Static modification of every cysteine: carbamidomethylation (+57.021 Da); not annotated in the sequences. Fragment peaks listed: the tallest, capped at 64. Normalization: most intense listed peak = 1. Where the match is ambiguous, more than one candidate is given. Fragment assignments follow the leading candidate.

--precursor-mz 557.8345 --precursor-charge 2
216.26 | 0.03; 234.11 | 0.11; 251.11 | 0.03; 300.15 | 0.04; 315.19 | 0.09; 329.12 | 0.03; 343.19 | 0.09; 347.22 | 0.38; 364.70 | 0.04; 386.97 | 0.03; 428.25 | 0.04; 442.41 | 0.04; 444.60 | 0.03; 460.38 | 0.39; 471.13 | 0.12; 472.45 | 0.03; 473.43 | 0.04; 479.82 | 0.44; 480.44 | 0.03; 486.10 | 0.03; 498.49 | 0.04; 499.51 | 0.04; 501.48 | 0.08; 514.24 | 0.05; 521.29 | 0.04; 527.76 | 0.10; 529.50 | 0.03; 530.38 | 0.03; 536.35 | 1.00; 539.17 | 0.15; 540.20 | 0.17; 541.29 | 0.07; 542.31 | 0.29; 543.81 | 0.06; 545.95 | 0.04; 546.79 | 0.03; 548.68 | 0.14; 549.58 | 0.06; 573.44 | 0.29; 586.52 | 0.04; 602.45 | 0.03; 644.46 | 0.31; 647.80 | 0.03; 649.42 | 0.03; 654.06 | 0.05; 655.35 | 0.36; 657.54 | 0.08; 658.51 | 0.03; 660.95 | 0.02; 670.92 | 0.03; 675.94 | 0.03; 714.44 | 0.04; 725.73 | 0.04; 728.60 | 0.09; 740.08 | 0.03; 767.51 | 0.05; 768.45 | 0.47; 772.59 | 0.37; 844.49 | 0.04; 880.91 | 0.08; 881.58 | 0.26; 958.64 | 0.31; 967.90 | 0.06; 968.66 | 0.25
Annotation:
234.11,y2+
347.22,y3+
460.38,y4+
573.44,y5+
644.46,y6+
772.59,y7+
958.64,y8+
479.82,y8++
343.19,b2+
471.13,b3+
542.31,b4+
655.35,b5+
768.45,b6+
881.58,b7+
968.66,b8+
216.26,y2-H2O+
442.41,y4-H2O+
315.19,a2+
548.68,parent-H2O++
Possible identities:
  [+43.0058]-LWQALILSK - probable, 90%
Modified residues: carbamylation on the N-terminus; Molecular formula: C53H87N13O13; Mass error: -0.2 ppm; Explained intensity: 60%; Bond coverage: 8 of 8; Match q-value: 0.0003; Protein match: Maltose-6'-phosphate glucosidase (glvA, P54716); Protein's organism: Bacillus subtilis

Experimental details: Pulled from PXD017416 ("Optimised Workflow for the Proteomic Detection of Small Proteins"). Origin (species): Bacillus subtilis subsp. subtilis str. 168. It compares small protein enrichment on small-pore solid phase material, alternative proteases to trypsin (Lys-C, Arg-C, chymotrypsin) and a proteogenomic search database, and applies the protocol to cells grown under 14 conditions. The sample: strain: 168 trp+; material: cells; extract: Lys-C digest; method: LTQ Orbitrap Elite, CID. Protease: trypsin. Fragmentation used: CID. Fragment masses are of low resolution, good to about 0.5 m/z.